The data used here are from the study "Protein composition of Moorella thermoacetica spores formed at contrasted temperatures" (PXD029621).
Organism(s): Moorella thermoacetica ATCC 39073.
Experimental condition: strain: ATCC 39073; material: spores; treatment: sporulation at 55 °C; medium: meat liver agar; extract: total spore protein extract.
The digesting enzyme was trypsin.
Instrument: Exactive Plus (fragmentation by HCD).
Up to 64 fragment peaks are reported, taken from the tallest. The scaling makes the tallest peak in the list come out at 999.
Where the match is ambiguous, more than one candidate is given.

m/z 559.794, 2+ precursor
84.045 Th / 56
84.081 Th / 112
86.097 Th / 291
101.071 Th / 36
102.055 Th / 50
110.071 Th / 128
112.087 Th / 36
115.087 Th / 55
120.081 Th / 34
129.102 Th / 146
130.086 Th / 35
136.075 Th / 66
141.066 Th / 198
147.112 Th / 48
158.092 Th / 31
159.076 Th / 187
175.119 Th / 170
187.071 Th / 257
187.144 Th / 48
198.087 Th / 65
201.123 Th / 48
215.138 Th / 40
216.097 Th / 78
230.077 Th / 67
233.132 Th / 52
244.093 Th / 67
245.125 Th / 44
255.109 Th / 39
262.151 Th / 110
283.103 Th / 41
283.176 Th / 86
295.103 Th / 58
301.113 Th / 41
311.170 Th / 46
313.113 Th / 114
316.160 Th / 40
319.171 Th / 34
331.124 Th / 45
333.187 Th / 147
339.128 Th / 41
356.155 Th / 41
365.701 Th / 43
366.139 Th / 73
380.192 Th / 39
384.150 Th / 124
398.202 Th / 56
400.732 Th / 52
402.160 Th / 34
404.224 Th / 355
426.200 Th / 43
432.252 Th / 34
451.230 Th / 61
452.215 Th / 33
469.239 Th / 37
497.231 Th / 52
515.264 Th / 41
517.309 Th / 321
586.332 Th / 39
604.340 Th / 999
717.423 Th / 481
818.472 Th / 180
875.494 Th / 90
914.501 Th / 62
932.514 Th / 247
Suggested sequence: ADGGTLSLAASR
Conf.: confident
Chemical formula: C45H79N15O18
Calculated mass: 1117.5728 Da
Bonds covered: 10 of 11
Precursor neutral mass: 1117.573 Da
Order not fixed by the main ion series: A1-D2
Assigned peaks:
- 86.097: immonium L/I
- 112.087: immonium R-NH3
- 158.092: y1-NH3+
- 159.076: a2+
- 175.119: y1+
- 187.071: b2+
- 187.144: internal TL-CO
- 201.123: internal LS
- 215.138: internal TL
- 216.097: a3+
- 230.077: internal DGG
- 244.093: b3+
- 245.125: y2-NH3+
- 262.151: y2+
- 283.103: b4-H2O+
- 301.113: b4+
- 316.160: y3-NH3+
- 331.124: internal DGGT
- 333.187: y3+
- 384.150: b5-H2O+
- 400.732: y8-H2O++
- 402.160: b5+
- 404.224: y4+
- 497.231: b6-H2O+
- 515.264: y11-H2O++
- 517.309: y5+
- 586.332: y6-H2O+
- 604.340: y6+
- 717.423: y7+
- 818.472: y8+
- 875.494: y9+
- 914.501: y10-H2O+
- 932.514: y10+